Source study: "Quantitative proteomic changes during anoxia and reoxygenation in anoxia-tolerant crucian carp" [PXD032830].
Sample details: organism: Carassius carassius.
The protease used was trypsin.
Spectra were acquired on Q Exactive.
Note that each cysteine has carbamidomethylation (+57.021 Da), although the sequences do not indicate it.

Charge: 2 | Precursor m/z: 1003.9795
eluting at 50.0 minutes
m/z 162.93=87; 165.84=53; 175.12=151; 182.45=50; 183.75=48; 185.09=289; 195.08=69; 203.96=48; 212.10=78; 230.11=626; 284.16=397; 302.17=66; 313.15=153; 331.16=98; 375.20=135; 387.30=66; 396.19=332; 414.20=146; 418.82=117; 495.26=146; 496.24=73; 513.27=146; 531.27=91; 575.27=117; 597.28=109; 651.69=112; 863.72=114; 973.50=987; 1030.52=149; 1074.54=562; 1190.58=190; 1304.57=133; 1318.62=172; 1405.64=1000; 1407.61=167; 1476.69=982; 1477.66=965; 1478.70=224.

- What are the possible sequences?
  - TQTTVASEDTPTSLAEAER 0.99

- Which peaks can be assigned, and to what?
  175.12 [y1], 212.10 [b2-H2O], 230.11 [b2], 284.16 [int(TTV-H2O)], 302.17 [int(TTV)], 313.15 [b3-H2O], 331.16 [b3], 375.20 [y3], 414.20 [b4-H2O], 513.27 [b5-H2O], 575.27 [y5], 973.50 [y9], 1074.54 [y10], 1318.62 [y12], 1405.64 [y13], 1476.69 [y14]

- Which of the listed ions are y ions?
  y1, y3, y5, y9, y10, y12, y13 and y14.

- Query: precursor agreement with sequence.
  m/z (calc) = 1003.9793; error = +0.2 ppm.